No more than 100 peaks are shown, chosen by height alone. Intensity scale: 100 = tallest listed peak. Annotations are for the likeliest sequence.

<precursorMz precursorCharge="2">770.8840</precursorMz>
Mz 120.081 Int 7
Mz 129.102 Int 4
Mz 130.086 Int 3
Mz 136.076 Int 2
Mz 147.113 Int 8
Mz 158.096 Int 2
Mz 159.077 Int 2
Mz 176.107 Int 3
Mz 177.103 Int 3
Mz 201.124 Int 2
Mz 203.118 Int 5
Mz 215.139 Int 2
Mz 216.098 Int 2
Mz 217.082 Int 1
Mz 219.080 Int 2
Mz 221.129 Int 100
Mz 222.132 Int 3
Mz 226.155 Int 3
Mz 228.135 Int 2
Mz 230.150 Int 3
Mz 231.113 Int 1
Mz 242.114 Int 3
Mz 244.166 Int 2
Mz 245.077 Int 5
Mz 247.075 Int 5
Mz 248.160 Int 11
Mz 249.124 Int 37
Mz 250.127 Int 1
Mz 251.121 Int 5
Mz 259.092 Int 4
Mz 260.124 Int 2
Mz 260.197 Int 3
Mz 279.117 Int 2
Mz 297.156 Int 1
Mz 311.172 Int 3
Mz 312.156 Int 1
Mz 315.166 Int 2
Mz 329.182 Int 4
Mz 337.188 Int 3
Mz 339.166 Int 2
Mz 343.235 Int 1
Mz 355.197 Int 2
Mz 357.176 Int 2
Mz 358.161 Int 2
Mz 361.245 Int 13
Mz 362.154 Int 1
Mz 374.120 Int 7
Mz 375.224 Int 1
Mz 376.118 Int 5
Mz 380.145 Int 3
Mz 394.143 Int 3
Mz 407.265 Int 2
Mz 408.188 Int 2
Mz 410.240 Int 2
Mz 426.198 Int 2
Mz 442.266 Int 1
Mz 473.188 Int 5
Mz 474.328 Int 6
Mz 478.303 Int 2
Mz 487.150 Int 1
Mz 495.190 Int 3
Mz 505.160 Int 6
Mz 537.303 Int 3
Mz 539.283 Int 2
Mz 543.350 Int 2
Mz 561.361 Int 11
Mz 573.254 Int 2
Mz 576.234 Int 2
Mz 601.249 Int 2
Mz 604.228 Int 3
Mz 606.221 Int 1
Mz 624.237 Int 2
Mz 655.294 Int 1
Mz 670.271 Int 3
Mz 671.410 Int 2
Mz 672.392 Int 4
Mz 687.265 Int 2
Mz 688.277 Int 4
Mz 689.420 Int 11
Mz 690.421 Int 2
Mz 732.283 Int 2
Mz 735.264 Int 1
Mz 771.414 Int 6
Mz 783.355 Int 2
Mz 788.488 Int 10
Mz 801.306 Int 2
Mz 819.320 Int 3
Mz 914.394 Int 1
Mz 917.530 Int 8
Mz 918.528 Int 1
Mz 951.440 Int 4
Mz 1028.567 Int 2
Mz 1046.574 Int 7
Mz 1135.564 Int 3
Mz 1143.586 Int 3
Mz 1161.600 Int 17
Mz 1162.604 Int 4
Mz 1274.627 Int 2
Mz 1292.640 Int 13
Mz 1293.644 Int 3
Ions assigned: 147.113 is y1, 248.160 is y2, 361.245 is y3, 474.328 is y4, 561.361 is y5, 689.420 is y6, 788.488 is y7, 917.530 is y8, 1046.574 is y9, 1161.600 is y10, 1292.640 is y11, 249.124 is b2, 495.190 is b4, 624.237 is b5, 129.102 is y1-H2O, 130.086 is y1-NH3, 230.150 is y2-H2O, 343.235 is y3-H2O, 543.350 is y5-H2O, 671.410 is y6-H2O, 672.392 is y6-NH3, 1028.567 is y9-H2O, 1143.586 is y10-H2O, 1274.627 is y11-H2O, 231.113 is b2-H2O, 362.154 is b3-H2O, 606.221 is b5-H2O, 735.264 is b6-H2O, 221.129 is a2, 201.124 is SI internal, 215.139 is LT internal, 216.098 is QS internal, 217.082 is DE-CO internal, 219.080 is MD-CO internal, 228.135 is VQ internal, 245.077 is DE internal, 247.075 is MD internal, 251.121 is FM-CO internal, 259.092 is EE internal, 279.117 is FM internal, 297.156 is VQS-H2O internal, 311.172 is QSI-H2O internal, 315.166 is VQS internal, 329.182 is QSI internal, 339.166 is EVQ-H2O internal, 357.176 is EVQ internal, 358.161 is EEV internal, 374.120 is DEE internal, 376.118 is MDE internal, 394.143 is FMD internal, 442.266 is QSIL internal, 473.188 is DEEV internal, 505.160 is MDEE internal, 120.081 is imm F, 222.132 is a2 iso1, 250.127 is b2 iso1, 690.421 is y6 iso1, 918.528 is y8 iso1, 1162.604 is y10 iso1, 1293.644 is y11 iso1
Best candidate: TFMDEEVQSILTK
How sure: 99%
Close rivals: nothing close
Bonds covered: 11 of 12 | Protein: Small ribosomal subunit protein mS22 (MRPS22, P82650) | Position in protein: 69-81 | Protein's organism: Homo sapiens | Order not fixed by the main ion series: T1-F2

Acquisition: The specimen is from Homo sapiens. Sample details: clinical group: histologically normal; time: adult; material: CD4+ T cells; extract: basic reversed-phase peptide fractionation; method: basic reversed-phase fractionation, LTQ Orbitrap Elite; fraction: 08. Dissociation method: HCD.